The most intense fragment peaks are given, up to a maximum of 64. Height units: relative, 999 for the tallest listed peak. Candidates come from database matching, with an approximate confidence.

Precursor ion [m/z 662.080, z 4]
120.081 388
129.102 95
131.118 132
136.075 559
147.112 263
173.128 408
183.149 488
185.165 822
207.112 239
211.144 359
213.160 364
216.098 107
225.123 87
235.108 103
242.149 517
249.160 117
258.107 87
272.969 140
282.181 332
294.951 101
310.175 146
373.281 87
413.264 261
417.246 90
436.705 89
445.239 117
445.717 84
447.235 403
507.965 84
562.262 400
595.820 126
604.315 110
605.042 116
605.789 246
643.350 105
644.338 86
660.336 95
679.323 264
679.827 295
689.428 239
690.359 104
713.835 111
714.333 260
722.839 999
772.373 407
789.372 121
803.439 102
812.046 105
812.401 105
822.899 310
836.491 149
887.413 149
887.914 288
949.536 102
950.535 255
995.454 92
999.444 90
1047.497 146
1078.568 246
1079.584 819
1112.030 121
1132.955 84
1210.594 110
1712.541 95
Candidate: VLPLAYSQETVSFYEDLKN[Deamidated]HYK
How sure: strong
Alternatives: none found
PTMs: deamidation on N19 | Species: Homo sapiens | Precursor neutral mass: 2644.291 Da
Annotated peaks: 120.081 is immonium F, 129.102 is y1-H2O, 136.075 is immonium Y, 147.112 is y1, 183.149 is internal LP-CO, 185.165 is a2, 207.112 is internal AY-CO, 211.144 is internal LP, 213.160 is b2, 216.098 is internal SQ, 235.108 is internal AY, 258.107 is internal QE, 282.181 is internal PLA, 310.175 is y2, 447.235 is y3, 562.262 is y4, 605.789 is y9 2+, 660.336 is internal PLAYSQ, 679.323 is y10 2+, 679.827 is y10 2+ iso1, 690.359 is y5, 713.835 is y11-H2O 2+, 714.333 is y11-NH3 2+, 722.839 is y11 2+, 772.373 is y12 2+, 803.439 is y6, 822.899 is y13 2+, 887.413 is y14 2+, 887.914 is y14 2+ iso1, 1047.497 is y8

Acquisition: Material from Homo sapiens was analysed. Digestion was done with trypsin. Fragmentation technique: HCD.